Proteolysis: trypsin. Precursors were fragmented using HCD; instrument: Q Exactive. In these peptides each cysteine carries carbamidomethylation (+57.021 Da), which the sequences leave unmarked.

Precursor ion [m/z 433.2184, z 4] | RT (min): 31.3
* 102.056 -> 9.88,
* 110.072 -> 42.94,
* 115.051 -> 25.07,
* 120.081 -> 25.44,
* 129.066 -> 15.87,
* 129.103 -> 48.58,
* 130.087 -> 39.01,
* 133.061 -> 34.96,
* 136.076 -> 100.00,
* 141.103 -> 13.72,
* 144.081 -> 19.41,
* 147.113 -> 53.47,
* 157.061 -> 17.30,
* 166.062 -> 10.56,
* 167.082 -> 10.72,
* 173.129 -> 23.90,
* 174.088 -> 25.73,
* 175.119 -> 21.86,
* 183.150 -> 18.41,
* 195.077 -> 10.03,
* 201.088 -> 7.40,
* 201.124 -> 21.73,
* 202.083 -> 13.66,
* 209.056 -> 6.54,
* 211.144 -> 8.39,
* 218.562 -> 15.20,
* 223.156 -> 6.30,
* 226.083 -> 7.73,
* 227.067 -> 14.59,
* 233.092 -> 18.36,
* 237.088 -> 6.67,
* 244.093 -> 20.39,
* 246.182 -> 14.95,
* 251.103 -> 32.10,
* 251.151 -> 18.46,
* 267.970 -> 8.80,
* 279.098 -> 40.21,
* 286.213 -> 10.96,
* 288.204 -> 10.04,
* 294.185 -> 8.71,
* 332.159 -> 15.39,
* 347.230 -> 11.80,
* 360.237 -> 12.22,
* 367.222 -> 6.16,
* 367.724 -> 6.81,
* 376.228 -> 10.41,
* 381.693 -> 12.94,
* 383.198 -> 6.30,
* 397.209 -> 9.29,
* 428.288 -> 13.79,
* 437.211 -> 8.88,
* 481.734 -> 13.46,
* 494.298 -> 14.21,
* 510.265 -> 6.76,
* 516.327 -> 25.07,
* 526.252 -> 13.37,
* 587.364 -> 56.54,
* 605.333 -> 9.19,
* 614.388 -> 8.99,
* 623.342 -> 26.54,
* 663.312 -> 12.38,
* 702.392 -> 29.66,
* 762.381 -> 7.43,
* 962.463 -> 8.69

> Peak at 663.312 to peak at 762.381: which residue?
The difference is 99.069, which corresponds to valine (V), residue mass 99.068.

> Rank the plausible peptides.
NSPLNK(+114.04)AEVHESYK
Probability correct: 99%
Next best: none

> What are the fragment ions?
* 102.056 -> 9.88 imm E,
* 110.072 -> 42.94 imm H,
* 115.051 -> 25.07 unknown,
* 120.081 -> 25.44 unknown,
* 129.066 -> 15.87 unknown,
* 129.103 -> 48.58 y1-H2O,
* 130.087 -> 39.01 y1-NH3,
* 133.061 -> 34.96 unknown,
* 136.076 -> 100.00 imm Y,
* 141.103 -> 13.72 unknown,
* 144.081 -> 19.41 unknown,
* 147.113 -> 53.47 y1,
* 157.061 -> 17.30 unknown,
* 166.062 -> 10.56 unknown,
* 167.082 -> 10.72 unknown,
* 173.129 -> 23.90 unknown,
* 174.088 -> 25.73 a2,
* 175.119 -> 21.86 unknown,
* 183.150 -> 18.41 unknown,
* 195.077 -> 10.03 unknown,
* 201.088 -> 7.40 unknown,
* 201.124 -> 21.73 unknown,
* 202.083 -> 13.66 b2,
* 209.056 -> 6.54 unknown,
* 211.144 -> 8.39 unknown,
* 218.562 -> 15.20 unknown,
* 223.156 -> 6.30 unknown,
* 226.083 -> 7.73 unknown,
* 227.067 -> 14.59 unknown,
* 233.092 -> 18.36 unknown,
* 237.088 -> 6.67 unknown,
* 244.093 -> 20.39 unknown,
* 246.182 -> 14.95 unknown,
* 251.103 -> 32.10 unknown,
* 251.151 -> 18.46 unknown,
* 267.970 -> 8.80 unknown,
* 279.098 -> 40.21 unknown,
* 286.213 -> 10.96 unknown,
* 288.204 -> 10.04 unknown,
* 294.185 -> 8.71 unknown,
* 332.159 -> 15.39 y5++,
* 347.230 -> 11.80 unknown,
* 360.237 -> 12.22 unknown,
* 367.222 -> 6.16 unknown,
* 367.724 -> 6.81 unknown,
* 376.228 -> 10.41 unknown,
* 381.693 -> 12.94 y6++,
* 383.198 -> 6.30 unknown,
* 397.209 -> 9.29 y3,
* 428.288 -> 13.79 unknown,
* 437.211 -> 8.88 y7-H2O++,
* 481.734 -> 13.46 y8++,
* 494.298 -> 14.21 unknown,
* 510.265 -> 6.76 y12+++,
* 516.327 -> 25.07 unknown,
* 526.252 -> 13.37 unknown,
* 587.364 -> 56.54 unknown,
* 605.333 -> 9.19 unknown,
* 614.388 -> 8.99 unknown,
* 623.342 -> 26.54 unknown,
* 663.312 -> 12.38 y5,
* 702.392 -> 29.66 unknown,
* 762.381 -> 7.43 y6,
* 962.463 -> 8.69 y8

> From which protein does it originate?
Peroxisomal acyl-coenzyme A oxidase 1 (ACOX1, Q15067), residues 638 to 651.

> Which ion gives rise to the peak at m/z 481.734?
Peak m/z 481.734 -> y8++: the last 8 residues (AEVHESYK), charge 2+.